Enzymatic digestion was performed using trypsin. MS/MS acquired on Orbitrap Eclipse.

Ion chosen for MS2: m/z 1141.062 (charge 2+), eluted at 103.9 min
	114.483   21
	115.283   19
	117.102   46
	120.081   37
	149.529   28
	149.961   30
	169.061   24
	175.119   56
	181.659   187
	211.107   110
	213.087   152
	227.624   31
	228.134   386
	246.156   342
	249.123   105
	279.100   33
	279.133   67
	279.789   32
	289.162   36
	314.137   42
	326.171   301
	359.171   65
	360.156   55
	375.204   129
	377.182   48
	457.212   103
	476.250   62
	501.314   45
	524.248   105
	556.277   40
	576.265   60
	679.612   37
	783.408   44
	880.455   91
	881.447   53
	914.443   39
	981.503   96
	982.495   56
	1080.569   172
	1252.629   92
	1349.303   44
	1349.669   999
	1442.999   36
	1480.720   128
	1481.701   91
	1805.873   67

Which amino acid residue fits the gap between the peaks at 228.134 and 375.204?
Gap 147.070: phenylalanine (F), residue mass 147.068.

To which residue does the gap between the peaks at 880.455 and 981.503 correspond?
The interval measures 101.048 and matches threonine (T), residue mass 101.048.

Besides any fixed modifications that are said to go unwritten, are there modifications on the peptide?
No, nothing to report.

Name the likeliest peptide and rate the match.
VQFTPDLMPGDVTGSLVYDAR
Posterior probability: 99%

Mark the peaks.
175.119 -> y1, 246.156 -> y2, 524.248 -> y4, 880.455 -> y8, 981.503 -> y9, 1080.569 -> y10, 1252.629 -> y12, 1349.669 -> y13, 1480.720 -> y14, 1805.873 -> y17, 228.134 -> b2, 375.204 -> b3, 476.250 -> b4, 211.107 -> b2-NH3, 556.277 -> b5-NH3, 783.408 -> b7-H2O, 914.443 -> b8-H2O, 213.087 -> PD internal, 249.123 -> FT internal, 279.100 -> YD internal, 314.137 -> TPD internal, 326.171 -> PDL internal, 359.171 -> QFT-H2O internal, 377.182 -> QFT internal, 457.212 -> PDLM internal, 120.081 -> imm. F

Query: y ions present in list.
y1, y2, y4, y8, y9, y10, y12, y13, y14 and y17.

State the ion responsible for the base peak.
m/z 1349.669 represents y13, namely the last 13 residues (PGDVTGSLVYDAR), charge 1+.

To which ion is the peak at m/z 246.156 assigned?
m/z 246.156 represents y2, namely the last 2 residues (AR), charge 1+.

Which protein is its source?
Probable methanol dehydrogenase transcriptional regulatory protein MoxR2 (moxR2, I6YGX9), residues 111 to 131.